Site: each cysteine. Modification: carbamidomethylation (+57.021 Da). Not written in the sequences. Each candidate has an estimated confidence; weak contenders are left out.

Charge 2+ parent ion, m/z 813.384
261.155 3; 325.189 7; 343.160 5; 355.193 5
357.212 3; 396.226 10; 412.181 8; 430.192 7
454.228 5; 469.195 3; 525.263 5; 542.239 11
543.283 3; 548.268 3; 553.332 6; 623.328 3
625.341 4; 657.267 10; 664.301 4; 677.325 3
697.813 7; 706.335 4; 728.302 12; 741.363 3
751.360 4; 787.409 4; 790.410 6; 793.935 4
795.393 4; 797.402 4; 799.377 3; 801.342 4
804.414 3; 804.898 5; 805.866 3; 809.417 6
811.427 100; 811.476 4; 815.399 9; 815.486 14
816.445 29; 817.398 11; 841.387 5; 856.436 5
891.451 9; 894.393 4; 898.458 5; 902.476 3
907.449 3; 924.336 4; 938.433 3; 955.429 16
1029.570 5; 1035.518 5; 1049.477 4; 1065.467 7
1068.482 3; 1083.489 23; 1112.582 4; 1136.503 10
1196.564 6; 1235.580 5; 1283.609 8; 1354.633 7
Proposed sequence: AAEASIQNLADGYM[Oxidation]R (prob. 99%)
Mods: oxidation on M14; Elemental formula: C67H108N20O25S; Bond coverage: 9 of 14; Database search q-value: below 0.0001
Annotation:
mz,ion
542.239,y4
657.267,y5
728.302,y6
841.387,y7
955.429,y8
1083.489,y9
1196.564,y10
1283.609,y11
1354.633,y12
343.160,b4
430.192,b5
543.283,b6
898.458,b9
664.301,y6-CH4SO
1065.467,y9-H2O
412.181,b5-H2O
525.263,b6-H2O

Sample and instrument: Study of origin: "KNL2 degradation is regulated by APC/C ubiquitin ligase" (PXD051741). This one is from Arabidopsis thaliana. Sample details: extract: IgG bead affinity purification, in-gel tryptic digest. Cleavage enzyme: trypsin. The instrument in this experiment was maXis.